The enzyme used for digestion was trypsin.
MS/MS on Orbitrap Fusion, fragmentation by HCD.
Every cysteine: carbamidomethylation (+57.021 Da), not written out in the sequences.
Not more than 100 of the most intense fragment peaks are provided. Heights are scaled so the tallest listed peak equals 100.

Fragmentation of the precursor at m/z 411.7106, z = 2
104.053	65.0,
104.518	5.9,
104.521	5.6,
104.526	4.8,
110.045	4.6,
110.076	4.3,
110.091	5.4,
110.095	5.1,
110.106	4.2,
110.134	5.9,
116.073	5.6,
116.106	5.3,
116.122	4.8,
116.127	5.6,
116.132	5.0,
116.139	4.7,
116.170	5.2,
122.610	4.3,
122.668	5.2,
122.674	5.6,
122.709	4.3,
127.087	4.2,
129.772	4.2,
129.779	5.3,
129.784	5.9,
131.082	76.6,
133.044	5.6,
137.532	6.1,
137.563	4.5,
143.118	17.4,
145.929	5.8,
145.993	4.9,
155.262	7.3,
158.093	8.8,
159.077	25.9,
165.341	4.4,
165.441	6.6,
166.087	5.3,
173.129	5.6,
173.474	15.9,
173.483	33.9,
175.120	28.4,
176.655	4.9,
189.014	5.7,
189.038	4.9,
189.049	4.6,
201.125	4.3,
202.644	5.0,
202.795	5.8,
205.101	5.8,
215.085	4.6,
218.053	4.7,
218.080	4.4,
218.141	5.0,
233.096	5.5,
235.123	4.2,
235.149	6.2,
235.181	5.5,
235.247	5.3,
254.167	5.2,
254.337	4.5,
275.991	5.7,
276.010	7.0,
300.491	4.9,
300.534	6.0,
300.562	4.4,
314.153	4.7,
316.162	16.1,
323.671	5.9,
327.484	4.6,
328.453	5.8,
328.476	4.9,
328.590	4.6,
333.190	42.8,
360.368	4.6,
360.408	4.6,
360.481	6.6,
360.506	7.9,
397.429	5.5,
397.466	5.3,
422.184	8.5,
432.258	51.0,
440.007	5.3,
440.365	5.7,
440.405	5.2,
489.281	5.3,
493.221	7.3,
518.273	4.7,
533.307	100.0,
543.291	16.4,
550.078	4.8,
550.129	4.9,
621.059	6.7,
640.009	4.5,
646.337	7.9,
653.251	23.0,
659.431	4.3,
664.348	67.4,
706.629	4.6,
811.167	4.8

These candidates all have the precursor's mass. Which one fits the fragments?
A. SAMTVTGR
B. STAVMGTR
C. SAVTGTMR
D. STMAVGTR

Choice A (SAMTVTGR).

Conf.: near certain
Peak annotations:
Imm-M: 104.053
a2: 131.082
y1-NH3: 158.093
b2: 159.077
int(TV-CO): 173.129
y1: 175.120
int(TV): 201.125
int(MT-CO): 205.101
int(MT-H2O): 215.085
int(MT): 233.096
y3-NH3: 316.162
y6-H2O^2+: 323.671
y3: 333.190
y4: 432.258
y5: 533.307
y6-H2O: 646.337
y6: 664.348